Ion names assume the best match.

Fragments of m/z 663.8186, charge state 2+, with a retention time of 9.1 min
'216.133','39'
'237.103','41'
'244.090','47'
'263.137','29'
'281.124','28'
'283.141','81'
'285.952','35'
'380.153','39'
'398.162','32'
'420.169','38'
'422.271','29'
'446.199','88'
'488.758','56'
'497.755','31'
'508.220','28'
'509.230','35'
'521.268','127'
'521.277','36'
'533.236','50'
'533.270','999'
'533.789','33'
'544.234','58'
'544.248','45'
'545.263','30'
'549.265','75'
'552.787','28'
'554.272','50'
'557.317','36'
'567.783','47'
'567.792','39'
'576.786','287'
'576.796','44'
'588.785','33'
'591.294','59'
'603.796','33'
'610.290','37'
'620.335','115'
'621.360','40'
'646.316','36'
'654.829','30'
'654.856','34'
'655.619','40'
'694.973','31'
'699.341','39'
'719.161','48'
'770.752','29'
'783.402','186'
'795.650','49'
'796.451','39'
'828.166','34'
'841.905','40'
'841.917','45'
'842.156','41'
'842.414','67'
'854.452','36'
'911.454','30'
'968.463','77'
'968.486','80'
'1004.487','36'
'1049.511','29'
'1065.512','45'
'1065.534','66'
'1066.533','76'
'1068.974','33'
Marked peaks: 244.090 = b3-H2O, 263.137 = internal YV, 283.141 = internal PGGA, 398.162 = b5-H2O, 521.268 = y5, 533.270 = y11++, 544.234 = b7, 567.783 = y12-H2O++, 576.786 = y12++, 610.290 = b13-H2O++, 620.335 = y6, 783.402 = y7, 911.454 = y9, 968.486 = y10, 1065.534 = y11, 1066.533 = y11 iso1
Interpretation: SSSPGGAYVTRSSA
Probability correct: 0.99
Chemical formula: C54H87N17O22 | Monoisotopic mass: 1325.6212 Da | Cleavages seen: 7 of 13 | Source protein: Vimentin (Vim, P20152) | Position in protein: 54-67 | Protein's organism: Mus musculus | Neutral mass: 1325.623 Da | Residues the ladder does not order: G6-A7, T10-A14

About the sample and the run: This sample is of Mus musculus origin. The sample: material: kidney; extract: endogenous peptide extract. No protease digestion was performed before the peptides were measured. Instrument | timsTOF HT.